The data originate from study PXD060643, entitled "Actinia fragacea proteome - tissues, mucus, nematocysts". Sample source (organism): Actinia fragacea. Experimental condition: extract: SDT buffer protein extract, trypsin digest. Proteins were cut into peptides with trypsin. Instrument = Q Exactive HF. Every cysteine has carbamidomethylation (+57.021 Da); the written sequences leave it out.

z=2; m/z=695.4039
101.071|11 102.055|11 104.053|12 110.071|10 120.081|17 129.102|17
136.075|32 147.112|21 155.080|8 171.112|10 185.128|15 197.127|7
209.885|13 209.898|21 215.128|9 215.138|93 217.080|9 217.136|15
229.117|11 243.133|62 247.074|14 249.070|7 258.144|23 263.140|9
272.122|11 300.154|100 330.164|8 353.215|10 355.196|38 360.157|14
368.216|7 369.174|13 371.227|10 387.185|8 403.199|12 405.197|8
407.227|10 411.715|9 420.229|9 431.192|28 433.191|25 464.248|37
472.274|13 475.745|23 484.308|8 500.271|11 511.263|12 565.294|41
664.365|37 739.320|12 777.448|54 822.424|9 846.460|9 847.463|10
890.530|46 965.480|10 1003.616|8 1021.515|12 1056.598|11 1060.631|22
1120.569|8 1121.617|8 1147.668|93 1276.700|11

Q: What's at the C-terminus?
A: That is lysine (K).

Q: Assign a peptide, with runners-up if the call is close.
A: LESGLLLVTGPYK (0.99)

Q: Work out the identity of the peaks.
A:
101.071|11[?] 102.055|11[immonium E] 104.053|12[?] 110.071|10[?] 120.081|17[?] 129.102|17[y1-H2O]
136.075|32[immonium Y] 147.112|21[y1] 155.080|8[internal GP] 171.112|10[internal GL] 185.128|15[?] 197.127|7[?]
209.885|13[?] 209.898|21[?] 215.128|9[?] 215.138|93[a2] 217.080|9[internal ES] 217.136|15[?]
229.117|11[?] 243.133|62[b2] 247.074|14[?] 249.070|7[?] 258.144|23[internal SGL] 263.140|9[?]
272.122|11[?] 300.154|100[?] 330.164|8[b3] 353.215|10[?] 355.196|38[internal VTGP] 360.157|14[?]
368.216|7[?] 369.174|13[b4-H2O] 371.227|10[internal SGLL] 387.185|8[b4] 403.199|12[?] 405.197|8[?]
407.227|10[y3] 411.715|9[?] 420.229|9[?] 431.192|28[?] 433.191|25[?] 464.248|37[y4]
472.274|13[a5] 475.745|23[?] 484.308|8[?] 500.271|11[b5] 511.263|12[?] 565.294|41[y5]
664.365|37[y6] 739.320|12[?] 777.448|54[y7] 822.424|9[?] 846.460|9[?] 847.463|10[?]
890.530|46[y8] 965.480|10[?] 1003.616|8[y9] 1021.515|12[?] 1056.598|11[?] 1060.631|22[y10]
1120.569|8[?] 1121.617|8[?] 1147.668|93[y11] 1276.700|11[y12]

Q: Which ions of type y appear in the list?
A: y1, y3, y4, y5, y6, y7, y8, y9, y10, y11 and y12.

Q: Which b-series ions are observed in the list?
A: b2, b3, b4 and b5.

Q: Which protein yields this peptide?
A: Large ribosomal subunit protein eL6 (LOC116291922, A0A6P8HF32, Actinia tenebrosa), residues 121 to 133.

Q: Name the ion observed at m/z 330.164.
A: m/z: 330.164 | Ion: b3 | Description: the first 3 residues (LES), charge 1+